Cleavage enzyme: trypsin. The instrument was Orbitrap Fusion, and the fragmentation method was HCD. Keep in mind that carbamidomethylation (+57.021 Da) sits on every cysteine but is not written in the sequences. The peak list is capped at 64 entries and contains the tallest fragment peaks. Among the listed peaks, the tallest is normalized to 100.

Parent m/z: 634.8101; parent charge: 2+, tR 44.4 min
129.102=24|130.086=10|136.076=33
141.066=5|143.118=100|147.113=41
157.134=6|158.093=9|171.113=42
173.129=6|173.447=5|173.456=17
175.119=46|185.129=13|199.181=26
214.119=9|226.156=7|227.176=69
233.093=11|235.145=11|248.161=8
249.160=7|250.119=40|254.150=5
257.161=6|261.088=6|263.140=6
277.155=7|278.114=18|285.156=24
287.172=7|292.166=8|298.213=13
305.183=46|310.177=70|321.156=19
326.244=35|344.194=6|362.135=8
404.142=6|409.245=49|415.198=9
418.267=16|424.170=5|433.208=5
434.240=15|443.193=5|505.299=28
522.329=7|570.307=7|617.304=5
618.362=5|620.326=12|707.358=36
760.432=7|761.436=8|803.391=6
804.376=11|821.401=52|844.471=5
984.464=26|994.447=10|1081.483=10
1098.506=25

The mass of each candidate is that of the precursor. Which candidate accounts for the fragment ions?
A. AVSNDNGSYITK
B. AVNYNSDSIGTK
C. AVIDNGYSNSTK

B - AVNYNSDSIGTK.

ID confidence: very strong, 99%
Fragment matches: y1-H2O 129.102, y1-NH3 130.086, immonium Y 136.076, a2 143.118, y1 147.113, b2 171.113, int. VN 214.119, y2 248.161, int. NY-CO 250.119, a3 257.161, int. NY 278.114, b3 285.156, y3-H2O 287.172, y3 305.183, int. NSDS 404.142, y4 418.267, y5 505.299, y6 620.326, y7 707.358, y8-H2O 803.391, y8-NH3 804.376, y8 821.401, y9 984.464, y10-NH3 1081.483, y10 1098.506